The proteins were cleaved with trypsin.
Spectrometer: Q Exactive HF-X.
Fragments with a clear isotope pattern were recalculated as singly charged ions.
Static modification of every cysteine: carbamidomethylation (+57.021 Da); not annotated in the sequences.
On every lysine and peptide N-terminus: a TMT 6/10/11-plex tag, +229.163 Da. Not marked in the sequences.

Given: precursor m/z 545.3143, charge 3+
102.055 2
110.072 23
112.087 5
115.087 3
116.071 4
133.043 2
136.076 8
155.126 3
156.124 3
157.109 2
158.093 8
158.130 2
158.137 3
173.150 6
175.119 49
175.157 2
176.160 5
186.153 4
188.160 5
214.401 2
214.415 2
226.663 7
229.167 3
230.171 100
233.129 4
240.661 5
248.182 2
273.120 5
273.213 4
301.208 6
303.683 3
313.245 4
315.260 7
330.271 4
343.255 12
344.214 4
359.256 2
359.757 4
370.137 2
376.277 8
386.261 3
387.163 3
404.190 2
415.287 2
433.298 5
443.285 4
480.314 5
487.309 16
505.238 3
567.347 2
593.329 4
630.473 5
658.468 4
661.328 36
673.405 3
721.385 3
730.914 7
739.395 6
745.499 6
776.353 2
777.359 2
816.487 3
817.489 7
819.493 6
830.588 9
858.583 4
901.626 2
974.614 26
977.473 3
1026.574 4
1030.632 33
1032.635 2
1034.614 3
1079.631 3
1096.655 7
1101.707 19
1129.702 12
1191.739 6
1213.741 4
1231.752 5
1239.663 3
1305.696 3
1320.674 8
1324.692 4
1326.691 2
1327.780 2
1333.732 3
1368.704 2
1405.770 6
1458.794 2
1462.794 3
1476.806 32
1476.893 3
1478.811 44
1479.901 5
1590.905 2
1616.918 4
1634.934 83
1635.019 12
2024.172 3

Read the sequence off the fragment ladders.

The uncharged mass of the precursor at m/z 545.3143 (3+) is 1632.921 Da.

Beginning at water plus a proton (19.018), read the y ions from the C-terminus:
y1 175.119: +156.101 = R
y3 404.190: +229.071 = maybe D + N; order not shown
y4 505.238: +101.048 = T
y 661.328: +156.090 = maybe R, or G + V; order not shown
y 776.353: +115.025 = D
y 1333.732: +557.379 = residues not identified by this step
The last y ion falls 300.20 short of MH+, which corresponds to A with the terminal +229.16

b ladder, read from the N-terminal end, beginning with a proton (1.007):
b1 301.208: +300.201 = A with the terminal +229.16
b2 658.468: +357.260 = K(+229.16)
b3 745.499: +87.031 = S
b4 858.583: +113.084 = L/I
b6 1030.632: +172.049 = maybe D + G; order not shown
b7 1129.702: +99.070 = V

The complement of y 661.328 lies 57.02 from b 1030.632: G

Putting the steps together: AKSLDGVT<229.071>R. This is not a full sequence. Read L as L or I.

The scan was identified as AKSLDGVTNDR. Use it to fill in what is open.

ND weighs 229.070, for the gap of 229.071.
Calculated mass 1632.920 Da; observed 1632.921 Da.

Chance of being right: 0.99
Matched peaks:
  230.171 cleaved tag
  175.119 y1
  661.328 y6
  1030.632 b6
  1101.707 a7
  487.309 b5++
  1129.702 b7
  830.588 a4
  158.093 y1-NH3
  301.208 b1
  745.499 b3
  112.087 imm R-NH3
  630.473 a2
  273.120 y2-NH3
  273.213 a1
  858.583 b4
  658.468 b2
  387.163 y3-NH3
  505.238 y4
  1333.732 y10
  404.190 y3
  157.109 y1-H2O
  776.353 y7